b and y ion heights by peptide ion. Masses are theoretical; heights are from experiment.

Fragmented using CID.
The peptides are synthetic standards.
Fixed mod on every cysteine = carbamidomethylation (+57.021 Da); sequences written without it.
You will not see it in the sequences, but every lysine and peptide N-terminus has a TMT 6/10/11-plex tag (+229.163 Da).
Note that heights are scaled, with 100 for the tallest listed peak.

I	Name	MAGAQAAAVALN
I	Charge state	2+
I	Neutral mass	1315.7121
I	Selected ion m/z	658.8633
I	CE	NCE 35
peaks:
Mz 1071.582 Int 33 <b10>
Mz 1000.545 Int 100 <b9>
Mz 901.476 Int 56 <b8>
Mz 830.439 Int 33 <b7>
Mz 759.402 Int 11 <b6>
Mz 757.420 Int 11 <y8>
Mz 688.365 Int 22 <b5>
Mz 629.362 Int 33 <y7>
Mz 560.306 Int 11 <b4>
Mz 558.325 Int 22 <y6>
Mz 487.287 Int 11 <y5>
Mz 416.250 Int 33 <y4>
Mz 317.182 Int 33 <y3>
Mz 246.145 Int 11 <y2>

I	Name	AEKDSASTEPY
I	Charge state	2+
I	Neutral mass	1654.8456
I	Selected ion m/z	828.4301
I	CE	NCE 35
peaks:
Mz 1377.726 Int 11 <b9>
Mz 1248.684 Int 2 <b8>
Mz 1226.610 Int 1 <y9>
Mz 1060.604 Int 2 <b6>
Mz 902.535 Int 8 <b4>
Mz 787.508 Int 1 <b3>
Mz 737.893 Int 7 <b10(2+)>
Mz 689.367 Int 100 <b9(2+)>
Mz 667.293 Int 4 <y6>
Mz 624.845 Int 8 <b8(2+)>
Mz 574.322 Int 4 <b7(2+)>
Mz 530.806 Int 3 <b6(2+)>
Mz 495.287 Int 2 <b5(2+)>
Mz 430.250 Int 1 <b2>
Mz 279.134 Int 5 <y2>

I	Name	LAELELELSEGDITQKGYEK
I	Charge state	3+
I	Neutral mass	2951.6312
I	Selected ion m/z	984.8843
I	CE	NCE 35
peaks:
Mz 1926.058 Int 2 <y13>
Mz 1870.985 Int 1 <b15>
Mz 1812.974 Int 12 <y12>
Mz 1725.942 Int 2 <y11>
Mz 1641.878 Int 4 <b13>
Mz 1596.900 Int 6 <y10>
Mz 1539.878 Int 4 <y9>
Mz 1528.794 Int 27 <b12>
Mz 1424.851 Int 5 <y8>
Mz 1413.767 Int 4 <b11>
Mz 1356.746 Int 11 <b10>
Mz 1311.767 Int 15 <y7>
Mz 1305.699 Int 38 <y19(2+)>
Mz 1289.189 Int 20 <b19(2+)>
Mz 1270.181 Int 15 <y18(2+)>
Mz 1227.703 Int 12 <b9>
Mz 1224.667 Int 18 <b18(2+)>
Mz 1210.720 Int 13 <y6>
Mz 1205.660 Int 32 <y17(2+)>
Mz 1149.117 Int 31 <y16(2+)>
Mz 1143.136 Int 8 <b17(2+)>
Mz 1140.671 Int 32 <b8>
Mz 1114.625 Int 22 <b16(2+)>
Mz 1084.596 Int 34 <y15(2+)>
Mz 1082.661 Int 20 <y5>
Mz 1027.587 Int 54 <b7>
Mz 963.533 Int 100 <y13(2+)>
Mz 906.991 Int 33 <y12(2+)>
Mz 898.545 Int 34 <b6>
Mz 863.475 Int 13 <y11(2+)>
Mz 798.953 Int 53 <y10(2+)>
Mz 785.461 Int 45 <b5>
Mz 770.443 Int 7 <y9(2+)>
Mz 725.403 Int 31 <y4>
Mz 712.929 Int 91 <y8(2+)>
Mz 668.382 Int 7 <y3>
Mz 656.418 Int 38 <b4>
Mz 605.863 Int 12 <y6(2+)>
Mz 543.334 Int 29 <b3>
Mz 541.834 Int 5 <y5(2+)>
Mz 505.318 Int 12 <y2>
Mz 414.291 Int 12 <b2>
Mz 376.276 Int 26 <y1>
Mz 343.254 Int 13 <b1>

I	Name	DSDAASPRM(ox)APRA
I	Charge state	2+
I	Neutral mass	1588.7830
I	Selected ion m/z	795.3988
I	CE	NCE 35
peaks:
Mz 1247.589 Int 1 <b10>
Mz 1245.600 Int 2 <y12>
Mz 1043.542 Int 17 <y10>
Mz 1029.516 Int 3 <b8>
Mz 972.504 Int 1 <y9>
Mz 814.435 Int 1 <y7>
Mz 776.362 Int 3 <b6>
Mz 750.875 Int 38 <b12(2+)>
Mz 717.382 Int 5 <y6>
Mz 689.330 Int 3 <b5>
Mz 672.824 Int 2 <b11(2+)>
Mz 624.298 Int 19 <b10(2+)>
Mz 623.304 Int 100 <y12(2+)>
Mz 618.293 Int 2 <b4>
Mz 588.779 Int 3 <b9(2+)>
Mz 579.788 Int 1 <y11(2+)>
Mz 561.281 Int 2 <y5>
Mz 547.256 Int 40 <b3>
Mz 522.274 Int 33 <y10(2+)>
Mz 486.756 Int 2 <y9(2+)>
Mz 432.229 Int 2 <b2>
Mz 414.246 Int 2 <y4>
Mz 345.197 Int 6 <b1>
Mz 343.209 Int 1 <y3>

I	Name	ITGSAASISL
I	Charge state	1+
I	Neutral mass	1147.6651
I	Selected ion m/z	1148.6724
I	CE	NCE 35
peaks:
Mz 1017.578 Int 73 <b9>
Mz 930.546 Int 77 <b8>
Mz 817.462 Int 100 <b7>
Mz 806.425 Int 8 <y9>
Mz 730.430 Int 67 <b6>
Mz 659.393 Int 35 <b5>
Mz 588.355 Int 23 <b4>
Mz 561.324 Int 1 <y6>
Mz 501.323 Int 6 <b3>
Mz 444.302 Int 6 <b2>
Mz 343.254 Int 5 <b1>

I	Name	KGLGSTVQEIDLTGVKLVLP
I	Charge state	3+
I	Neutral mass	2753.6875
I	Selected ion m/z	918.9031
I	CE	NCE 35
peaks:
Mz 1263.777 Int 50 <b18(2+)>
Mz 1214.243 Int 25 <b17(2+)>
Mz 1168.787 Int 12 <y9>
Mz 1157.701 Int 12 <b16(2+)>
Mz 1055.703 Int 12 <y8>
Mz 979.072 Int 62 <b15(2+)>
Mz 954.655 Int 12 <y7>
Mz 929.538 Int 25 <b14(2+)>
Mz 901.587 Int 100 <b5>
Mz 897.633 Int 50 <y6>
Mz 877.037 Int 12 <y14(2+)>
Mz 850.503 Int 75 <b12(2+)>
Mz 827.503 Int 12 <y13(2+)>
Mz 798.565 Int 25 <y5>
Mz 793.961 Int 62 <b11(2+)>
Mz 736.448 Int 37 <b10(2+)>
Mz 679.906 Int 12 <b9(2+)>
Mz 615.385 Int 12 <b8(2+)>

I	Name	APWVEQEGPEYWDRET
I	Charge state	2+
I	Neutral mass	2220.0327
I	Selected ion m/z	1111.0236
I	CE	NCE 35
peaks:
Mz 1920.840 Int 23 <y15>
Mz 1816.838 Int 12 <b13>
Mz 1701.811 Int 7 <b12>
Mz 1637.708 Int 5 <y13>
Mz 1538.639 Int 9 <y12>
Mz 1515.732 Int 7 <b11>
Mz 1409.597 Int 11 <y11>
Mz 1352.668 Int 12 <b10>
Mz 1281.538 Int 5 <y10>
Mz 1152.496 Int 32 <y9>
Mz 1126.573 Int 5 <b8>
Mz 1095.474 Int 9 <y8>
Mz 1069.552 Int 27 <b7>
Mz 1051.495 Int 100 <b15(2+)>
Mz 998.421 Int 12 <y7>
Mz 986.973 Int 14 <b14(2+)>
Mz 960.924 Int 12 <y15(2+)>
Mz 940.509 Int 9 <b6>
Mz 912.397 Int 5 <y14(2+)>
Mz 869.379 Int 16 <y6>
Mz 819.358 Int 7 <y13(2+)>
Mz 812.450 Int 14 <b5>
Mz 769.823 Int 5 <y12(2+)>
Mz 706.315 Int 7 <y5>
Mz 705.302 Int 2 <y11(2+)>
Mz 683.408 Int 11 <b4>
Mz 641.273 Int 5 <y10(2+)>
Mz 584.339 Int 9 <b3>
Mz 576.751 Int 2 <y9(2+)>
Mz 520.236 Int 7 <y4>
Mz 405.209 Int 12 <y3>
Mz 398.260 Int 5 <b2>

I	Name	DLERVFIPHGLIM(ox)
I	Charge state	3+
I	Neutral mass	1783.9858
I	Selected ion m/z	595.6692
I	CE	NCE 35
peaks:
Mz 1102.646 Int 4 <b7>
Mz 810.477 Int 51 <b12(2+)>
Mz 796.439 Int 6 <y7>
Mz 753.935 Int 100 <b11(2+)>
Mz 720.905 Int 4 <y12(2+)>
Mz 697.393 Int 42 <b10(2+)>
Mz 683.354 Int 11 <y6>
Mz 668.882 Int 60 <b9(2+)>
Mz 600.353 Int 7 <b8(2+)>
Mz 587.324 Int 3 <b3>
Mz 586.302 Int 1 <y5>
Mz 551.827 Int 22 <b7(2+)>
Mz 495.285 Int 10 <b6(2+)>
Mz 449.243 Int 6 <y4>
Mz 372.216 Int 4 <b4(2+)>
Mz 345.197 Int 4 <b1>
Mz 279.137 Int 15 <y2>